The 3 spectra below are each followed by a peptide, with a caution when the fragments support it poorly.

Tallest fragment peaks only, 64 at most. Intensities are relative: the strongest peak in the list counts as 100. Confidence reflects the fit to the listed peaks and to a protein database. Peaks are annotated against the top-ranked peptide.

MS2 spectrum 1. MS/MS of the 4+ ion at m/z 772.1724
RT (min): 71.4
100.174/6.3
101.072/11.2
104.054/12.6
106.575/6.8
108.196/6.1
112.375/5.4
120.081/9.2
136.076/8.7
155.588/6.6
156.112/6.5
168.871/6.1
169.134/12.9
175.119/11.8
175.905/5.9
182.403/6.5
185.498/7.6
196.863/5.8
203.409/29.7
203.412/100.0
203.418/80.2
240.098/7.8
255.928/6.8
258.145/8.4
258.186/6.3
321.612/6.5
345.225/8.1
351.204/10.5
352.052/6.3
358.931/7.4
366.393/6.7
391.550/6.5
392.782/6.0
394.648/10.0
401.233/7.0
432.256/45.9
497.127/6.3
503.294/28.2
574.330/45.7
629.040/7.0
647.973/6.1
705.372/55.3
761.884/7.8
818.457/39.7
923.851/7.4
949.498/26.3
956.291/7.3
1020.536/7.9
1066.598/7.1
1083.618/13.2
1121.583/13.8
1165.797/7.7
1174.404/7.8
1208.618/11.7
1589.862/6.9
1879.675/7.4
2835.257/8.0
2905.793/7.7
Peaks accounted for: y1 +R = 175.119 | y3 +VA = 345.225 | y4 +S = 432.256 | y5 +A = 503.294 | y6 +A = 574.330 | y7 +M = 705.372 | y8 +L = 818.457 | y9 +M = 949.498 | y10 +A = 1020.536 | y11 +T = 1121.583 | y12 +S = 1208.618 | b10 = 1083.618 | b10-NH3 = 1066.598 | internal-GTV = 258.145 | imm(Q) = 101.072 | imm(M) = 104.054
Match: [+42.0106]-DGTRLKGTVLPVATIQNASTAMLMAASVAR [0.70]; or DGTRLK[+42.0106]GTVLPVATIQNASTAMLMAASVAR [0.15]
Source protein: Zinc finger protein 687 (ZNF687, Q8N1G0)

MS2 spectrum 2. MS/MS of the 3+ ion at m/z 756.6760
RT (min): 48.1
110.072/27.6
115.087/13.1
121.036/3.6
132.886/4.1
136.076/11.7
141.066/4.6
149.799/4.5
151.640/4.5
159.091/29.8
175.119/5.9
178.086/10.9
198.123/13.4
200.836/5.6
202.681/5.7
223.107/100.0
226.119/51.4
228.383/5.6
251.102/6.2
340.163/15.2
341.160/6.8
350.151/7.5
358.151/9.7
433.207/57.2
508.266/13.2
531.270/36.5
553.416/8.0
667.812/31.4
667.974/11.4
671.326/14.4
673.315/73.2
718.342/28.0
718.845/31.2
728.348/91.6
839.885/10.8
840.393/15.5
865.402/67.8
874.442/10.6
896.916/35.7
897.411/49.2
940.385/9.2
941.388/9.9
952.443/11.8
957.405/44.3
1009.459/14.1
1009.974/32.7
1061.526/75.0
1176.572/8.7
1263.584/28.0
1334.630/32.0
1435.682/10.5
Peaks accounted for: y1 +R = 175.119 | y3 +WF = 508.266 | y4 +Y = 671.326 | y5 +G = 728.348 | y6 +H = 865.402 | y6++ = 433.207 | y8 +PV = 1061.526 | y8++ = 531.270 | y9 +D = 1176.572 | y10 +S = 1263.584 | y11 +A = 1334.630 | y11++ = 667.812 | y12 +T = 1435.682 | y12++ = 718.342 | y14++ +GW = 839.885 | y15++ +N = 896.916 | y17++ +PQ = 1009.459 | y17+++ = 673.315 | b2 +SY = 251.102 | y16-NH3++ = 952.443 | a2 = 223.107 | internal-PQ-CO = 198.123 | internal-PQ = 226.119 | internal-PQN = 340.163 | internal-YW = 350.151 | internal-NGW = 358.151 | imm(H) = 110.072 | imm(Y) = 136.076 | imm(W) = 159.091 | y12++ iso1 = 718.845 | y14++ iso1 = 840.393 | y15++ iso1 = 897.411
Match: SYPQNGWTASDPVHGYWFR [0.99]
Elemental formula: C106H138N28O29; Source protein: Sialic acid-binding Ig-like lectin 12 (SIGLEC12, Q96PQ1); Residues whose order the peaks leave open: S1-Y2, P3-Q4, G6-W7, P12-V13, W17-F18

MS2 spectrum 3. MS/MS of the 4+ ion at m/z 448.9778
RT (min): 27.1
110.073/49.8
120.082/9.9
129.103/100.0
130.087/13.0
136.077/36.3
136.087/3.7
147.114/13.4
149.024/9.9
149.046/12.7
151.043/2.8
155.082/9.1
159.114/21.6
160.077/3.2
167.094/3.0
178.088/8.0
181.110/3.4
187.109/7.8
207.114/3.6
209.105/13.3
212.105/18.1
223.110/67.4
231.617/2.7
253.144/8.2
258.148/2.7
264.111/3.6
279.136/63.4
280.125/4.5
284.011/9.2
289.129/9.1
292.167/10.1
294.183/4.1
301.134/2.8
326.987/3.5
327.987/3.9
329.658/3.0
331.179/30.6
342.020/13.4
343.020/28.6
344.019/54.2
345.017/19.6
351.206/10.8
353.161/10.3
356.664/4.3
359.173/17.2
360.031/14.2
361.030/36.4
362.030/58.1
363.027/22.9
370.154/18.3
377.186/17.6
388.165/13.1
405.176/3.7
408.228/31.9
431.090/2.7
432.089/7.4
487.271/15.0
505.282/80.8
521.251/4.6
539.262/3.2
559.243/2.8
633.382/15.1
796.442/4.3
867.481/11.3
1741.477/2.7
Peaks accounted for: y1 +K = 147.114 | y2 +F = 294.183 | y3 +G = 351.206 | y4 +G = 408.228 | y5 +P = 505.282 | y5++ = 253.144 | y6 +K = 633.382 | y7 +Y = 796.442 | y8 +A = 867.481 | b3 +SYH = 388.165 | y1-H2O = 129.103 | y1-NH3 = 130.087 | b3-H2O = 370.154 | b8-H2O++ = 405.176 | a2 = 223.110 | internal-PGG = 212.105 | internal-SVA = 258.148 | internal-HASG = 353.161 | internal-PGGF = 359.173 | imm(H) = 110.073 | imm(F) = 120.082 | imm(Y) = 136.077
Match: SYHASGHSVAYKPGGFK [0.99]
Elemental formula: C82H117N23O23; Source protein: Claudin-18 (CLDN18, P56856); Residues whose order the peaks leave open: S1-H3, A4-V9

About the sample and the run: Organism: Homo sapiens. The method of fragmentation was HCD.